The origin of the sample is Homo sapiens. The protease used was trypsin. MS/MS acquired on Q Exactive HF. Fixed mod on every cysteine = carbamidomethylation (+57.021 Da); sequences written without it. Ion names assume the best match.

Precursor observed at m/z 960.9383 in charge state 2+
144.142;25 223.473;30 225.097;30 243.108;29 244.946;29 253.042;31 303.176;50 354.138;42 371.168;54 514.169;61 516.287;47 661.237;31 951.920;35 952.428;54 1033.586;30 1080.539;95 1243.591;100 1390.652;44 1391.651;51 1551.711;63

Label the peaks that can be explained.
y2 +QR = 303.176, y4 +NV = 516.287, y9 = 1080.539, y10 +Y = 1243.591, b2 +QN = 243.108, b3 +Q = 371.168, b2-H2O = 225.097, b3-NH3 = 354.138, b4-NH3 = 514.169, b5-NH3 = 661.237, precursor-H2O(2+) = 951.920, precursor-NH3(2+) = 952.428

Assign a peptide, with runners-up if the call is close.
#1 QNQCFYNSSYLNVQR, 0.99

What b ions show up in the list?
b2 and b3.

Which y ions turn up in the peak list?
y2, y4, y9 and y10.

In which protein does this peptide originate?
Alpha-1-acid glycoprotein 2 (ORM2, P19652), residues 87 to 101.

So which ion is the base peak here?
The peak at m/z 1243.591 is the ion y10, which here means the last 10 residues (YNSSYLNVQR), charge 1+.